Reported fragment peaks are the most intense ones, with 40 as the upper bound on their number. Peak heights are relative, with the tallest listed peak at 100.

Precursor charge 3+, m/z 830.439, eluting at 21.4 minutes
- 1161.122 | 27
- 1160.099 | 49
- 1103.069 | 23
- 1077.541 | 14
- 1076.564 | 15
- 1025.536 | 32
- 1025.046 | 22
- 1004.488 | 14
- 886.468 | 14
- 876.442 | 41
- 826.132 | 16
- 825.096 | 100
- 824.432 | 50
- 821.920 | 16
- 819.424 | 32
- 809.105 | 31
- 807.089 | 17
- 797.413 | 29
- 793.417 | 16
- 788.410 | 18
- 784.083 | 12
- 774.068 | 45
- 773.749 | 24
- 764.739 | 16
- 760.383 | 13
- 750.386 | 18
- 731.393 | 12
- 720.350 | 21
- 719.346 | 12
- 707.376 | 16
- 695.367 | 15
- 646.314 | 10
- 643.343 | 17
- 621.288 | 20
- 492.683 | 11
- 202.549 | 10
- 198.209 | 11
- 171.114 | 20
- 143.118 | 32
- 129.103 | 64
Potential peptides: {"AVNGVNFRLEKGQSLGVVGESGSGK": "90%"}
Molecular formula: C106H177N33O36; Cleavages seen: 10 of 24; Source protein: ABC transporter (DEACI_2836, A0A8S0VXQ4)
Peak annotations:
- 1161.122 | 27 "unknown"
- 1160.099 | 49 "y23++"
- 1103.069 | 23 "y22++"
- 1077.541 | 14 "unknown"
- 1076.564 | 15 "y12+"
- 1025.536 | 32 "unknown"
- 1025.046 | 22 "y20++"
- 1004.488 | 14 "unknown"
- 886.468 | 14 "unknown"
- 876.442 | 41 "y10+"
- 826.132 | 16 "unknown"
- 825.096 | 100 "unknown"
- 824.432 | 50 "prec-H2O+++"
- 821.920 | 16 "unknown"
- 819.424 | 32 "y9+"
- 809.105 | 31 "unknown"
- 807.089 | 17 "unknown"
- 797.413 | 29 "unknown"
- 793.417 | 16 "unknown"
- 788.410 | 18 "unknown"
- 784.083 | 12 "unknown"
- 774.068 | 45 "unknown"
- 773.749 | 24 "unknown"
- 764.739 | 16 "unknown"
- 760.383 | 13 "unknown"
- 750.386 | 18 "unknown"
- 731.393 | 12 "unknown"
- 720.350 | 21 "y8+"
- 719.346 | 12 "unknown"
- 707.376 | 16 "b13++"
- 695.367 | 15 "y15++"
- 646.314 | 10 "unknown"
- 643.343 | 17 "b12++"
- 621.288 | 20 "y7+"
- 492.683 | 11 "unknown"
- 202.549 | 10 "unknown"
- 198.209 | 11 "unknown"
- 171.114 | 20 "b2+"
- 143.118 | 32 "a2+"
- 129.103 | 64 "y1-H2O+"

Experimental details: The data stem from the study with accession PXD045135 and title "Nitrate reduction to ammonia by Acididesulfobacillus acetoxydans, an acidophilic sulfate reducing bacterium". The origin of the sample is Acididesulfobacillus acetoxydans. The sample: strain: DSM 29876; material: cells; medium: anoxic basal medium with glycerol and yeast extract; time: mid-exponential phase; treatment: nitrate as electron acceptor (20 mM nitrate). The digesting enzyme was trypsin. Setup: Orbitrap Exploris 480, HCD.